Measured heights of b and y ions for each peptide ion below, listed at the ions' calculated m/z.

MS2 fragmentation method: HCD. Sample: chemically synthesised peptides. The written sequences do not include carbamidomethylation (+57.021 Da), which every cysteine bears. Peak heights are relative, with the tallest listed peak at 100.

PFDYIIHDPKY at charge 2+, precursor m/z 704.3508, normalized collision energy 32
182.081  21 "y1"
245.128  23 "b2"
310.176  28 "y2"
360.155  58 "b3"
407.229  100 "y3"
522.256  13 "y4"
523.219  52 "b4"
613.814  10 "b10^2"
636.303  43 "b5"
659.315  23 "y5"
749.387  10 "b6"
772.399  22 "y6"
885.483  16 "y7"
1001.473  71 "b8"
1048.546  11 "y8"
1163.573  26 "y9"
1310.642  8 "y10"

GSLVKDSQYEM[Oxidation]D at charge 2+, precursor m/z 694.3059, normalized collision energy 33
134.045  12 "y1"
145.061  4 "b2"
258.145  34 "b3"
281.080  100 "y2"
357.213  19 "b4"
410.123  13 "y3"
485.308  4 "b5"
489.748  4 "b9^2"
573.186  7 "y4"
600.335  14 "b6"
622.279  18 "y10^2"
687.367  9 "b7"
815.426  37 "b8"
978.489  18 "b9"
1031.399  14 "y8"
1107.532  19 "b10"
1130.467  6 "y9"

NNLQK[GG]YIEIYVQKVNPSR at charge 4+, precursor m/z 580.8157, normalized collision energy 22
175.119  4 "y1"
229.093  11 "b2"
342.177  5 "b3"
359.204  5 "y3"
401.900  6 "y10^3"
414.738  6 "y7^2"
438.222  7 "b6^2"
444.914  4 "y11^3"
464.272  31 "y8^2"
470.236  9 "b4"
473.247  5 "y4"
482.609  7 "y12^3"
494.764  14 "b7^2"
545.804  69 "y9^2"
559.285  50 "b8^2"
572.315  22 "y5"
602.346  52 "y10^2"
615.828  11 "b9^2"
617.676  10 "y14^3"
654.686  8 "b15^3"
660.362  22 "y15^3"
666.867  100 "y11^2"
698.057  18 "y16^3"
712.374  6 "b5"
723.409  34 "y12^2"
736.071  10 "y17^3"
804.941  13 "y13^2"
875.437  16 "b6"
988.521  6 "b7"
1117.564  10 "b8"

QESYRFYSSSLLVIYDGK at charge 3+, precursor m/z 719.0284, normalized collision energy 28
147.113  13 "y1"
204.134  33 "y2"
258.108  11 "b2"
319.161  20 "y3"
482.225  44 "y4"
595.309  64 "y5"
618.270  11 "b10^2"
674.812  9 "b11^2"
694.377  100 "y6"
731.354  2 "b12^2"
807.461  67 "y7"
920.545  13 "y8"
949.488  33 "y16^2"
974.437  2 "b7"
1007.577  11 "y9"
1014.010  9 "y17^2"
1061.469  4 "b8"
1094.609  4 "y10"
1181.641  9 "y11"
1235.533  9 "b10"
1348.617  7 "b11"

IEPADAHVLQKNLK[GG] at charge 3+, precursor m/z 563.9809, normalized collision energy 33
243.134  51 "b2"
261.156  41 "y1"
374.240  20 "y2"
488.283  10 "y3"
537.783  9 "b10^2"
547.327  10 "y8^2"
582.846  9 "y9^2"
616.378  17 "y4"
640.359  10 "y10^2"
675.878  13 "y11^2"
715.394  9 "b13^2"
724.404  100 "y12^2"
744.436  11 "y5"
788.926  3 "y13^2"
833.415  5 "b8"
857.520  29 "y6"
956.589  15 "y7"
1093.648  8 "y8"
1164.685  2 "y9"
1279.712  2 "y10"

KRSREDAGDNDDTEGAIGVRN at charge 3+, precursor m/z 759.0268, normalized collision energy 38
133.061  4 "y1"
264.672  6 "b4^2"
285.203  4 "b2"
289.162  6 "y2"
315.190  8 "y6^2"
329.193  12 "b5^2"
386.707  100 "b6^2"
388.230  5 "y3"
408.222  2 "y8^2"
422.225  3 "b7^2"
445.252  29 "y4"
450.736  6 "b8^2"
508.249  85 "b9^2"
528.336  2 "b4"
558.336  18 "y5"
565.271  9 "b10^2"
573.773  2 "y11^2"
622.784  42 "b11^2"
629.373  11 "y6"
680.298  51 "b12^2"
686.394  60 "y7"
716.819  2 "y14^2"
730.822  4 "b13^2"
772.406  3 "b6"
795.343  7 "b14^2"
809.851  3 "y16^2"
815.437  22 "y8"
823.854  13 "b15^2"
859.372  16 "b16^2"
900.465  2 "b8"
915.914  3 "b17^2"
916.485  39 "y9"
944.425  8 "b18^2"
993.959  1 "b19^2"
995.938  4 "y19^2"
1015.492  3 "b9"
1031.512  21 "y10"
1129.534  2 "b10"
1146.539  6 "y11"
1260.582  10 "y12"

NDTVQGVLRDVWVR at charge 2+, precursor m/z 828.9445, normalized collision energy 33
175.119  32 "y1"
230.077  11 "b2"
274.187  3 "y2"
331.125  9 "b3"
430.193  2 "b4"
460.267  4 "y3"
521.811  1 "y8^2"
549.781  2 "b10^2"
550.322  3 "y9^2"
559.335  45 "y4"
614.352  3 "y10^2"
615.273  2 "b6"
663.886  3 "y11^2"
674.362  6 "y5"
714.410  100 "y12^2"
771.923  2 "y13^2"
983.527  2 "b9"
1098.554  27 "b10"
1197.622  6 "b11"
1383.702  4 "b12"
1482.770  9 "b13"

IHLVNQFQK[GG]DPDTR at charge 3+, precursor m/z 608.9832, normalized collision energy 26
175.119  10 "y1"
251.150  68 "b2"
276.167  100 "y2"
364.234  23 "b3"
463.303  12 "b4"
488.246  100 "y4"
603.273  45 "y5"
611.838  19 "b9^2"
669.352  23 "b10^2"
681.823  18 "y10^2"
705.404  43 "b6"
731.358  19 "y11^2"
775.392  37 "b12^2"
787.900  69 "y12^2"
845.411  56 "y6"
852.473  18 "b7"
856.429  51 "y13^2"
973.470  36 "y7"
980.531  24 "b8"
1120.538  15 "y8"

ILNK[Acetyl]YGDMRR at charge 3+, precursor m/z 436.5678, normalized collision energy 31
175.119  13 "y1"
227.175  6 "b2"
231.634  17 "y3^2"
317.658  2 "y5^2"
341.218  1 "b3"
399.190  9 "y6^2"
462.261  10 "y3"
484.243  16 "y7^2"
489.242  5 "b8^2"
541.264  100 "y8^2"
577.287  1 "y4"
597.806  89 "y9^2"
634.309  3 "y5"
797.372  3 "y6"

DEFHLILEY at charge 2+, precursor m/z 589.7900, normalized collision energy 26
182.081  79 "y1"
245.077  4 "b2"
311.124  6 "y2"
378.190  2 "b6^2"
424.208  5 "y3"
529.204  20 "b4"
642.288  59 "b5"
755.372  100 "b6"
868.456  72 "b7"
997.499  77 "b8"

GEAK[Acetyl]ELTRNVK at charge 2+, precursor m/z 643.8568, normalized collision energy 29
147.113  37 "y1"
187.071  29 "b2"
246.181  11 "y2"
258.108  10 "b3"
360.224  10 "y3"
428.214  15 "b4"
464.248  10 "b8^2"
515.306  38 "y8^2"
516.325  13 "y4"
521.270  24 "b9^2"
550.825  100 "y9^2"
557.257  10 "b5"
570.804  15 "b10^2"
615.346  12 "y10^2"
617.373  29 "y5"
670.341  6 "b6"
730.457  40 "y6"
859.500  61 "y7"
927.489  14 "b8"
1029.605  17 "y8"
1041.532  33 "b9"
1100.642  19 "y9"
1140.601  40 "b10"

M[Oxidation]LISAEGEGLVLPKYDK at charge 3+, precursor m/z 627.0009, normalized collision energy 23
147.113  3 "y1"
261.127  26 "b2"
374.211  32 "b3"
382.221  2 "y6^2"
425.203  2 "y3"
431.755  2 "y7^2"
461.243  2 "b4"
516.808  4 "y9^2"
553.298  1 "y4"
609.840  6 "y11^2"
650.351  16 "y5"
661.323  1 "b6"
674.361  12 "y12^2"
709.880  15 "y13^2"
753.396  100 "y14^2"
763.435  9 "y6"
809.938  85 "y15^2"
862.503  9 "y7"
866.480  6 "y16^2"
904.408  5 "b9"
1017.492  2 "b10"
1032.609  4 "y9"
1116.561  2 "b11"
1218.673  1 "y11"